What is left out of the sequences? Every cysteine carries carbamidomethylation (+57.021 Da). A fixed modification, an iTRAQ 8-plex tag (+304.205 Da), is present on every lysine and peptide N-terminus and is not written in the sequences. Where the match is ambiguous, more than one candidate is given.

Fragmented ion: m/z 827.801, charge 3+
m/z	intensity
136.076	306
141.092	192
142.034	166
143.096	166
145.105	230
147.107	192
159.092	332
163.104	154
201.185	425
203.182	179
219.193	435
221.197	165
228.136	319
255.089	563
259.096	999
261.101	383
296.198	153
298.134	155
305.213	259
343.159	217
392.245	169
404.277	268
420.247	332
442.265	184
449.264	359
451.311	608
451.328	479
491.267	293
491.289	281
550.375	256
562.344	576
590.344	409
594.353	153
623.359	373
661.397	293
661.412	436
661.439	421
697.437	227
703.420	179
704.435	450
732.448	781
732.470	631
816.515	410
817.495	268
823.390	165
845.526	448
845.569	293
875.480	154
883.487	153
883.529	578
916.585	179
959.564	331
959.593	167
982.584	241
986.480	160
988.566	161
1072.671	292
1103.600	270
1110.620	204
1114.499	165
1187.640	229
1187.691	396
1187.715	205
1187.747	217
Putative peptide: SGLVALNLDIAQVADFVK - almost certain
PTMs: only the fixed ones
Molecular formula: C99[13C]14H189N27[15N]2O32
Monoisotopic mass: 2480.4464 Da
Matched intensity: 33%
Cleavages seen: 15 of 17
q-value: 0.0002
Neutral mass: 2480.381 Da
Order taken from the database: I10-A11, A14-D15
Identified fragments: tag ion (305.213), int NLD (343.159), b1 (392.245), y5++ (442.265), b2 (449.264), y1 (451.311), y2 (550.375), b3 (562.344), b4 (661.412), y3 (697.437), b5 (732.448), b6 (845.526), y13++ (875.480), y5 (883.529), b7 (959.593), y6 (982.584), b8 (1072.671), y7 (1110.620), b9 (1187.691)

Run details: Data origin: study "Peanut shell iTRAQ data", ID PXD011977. The sample originates from Arachis hypogaea. Experimental condition: run type: fraction series; material: shell; extract: high-pH reversed-phase peptide fraction; itraq channels: mixed treatment conditions. The digestion used trypsin. Tandem mass spectra were obtained on TripleTOF 5600.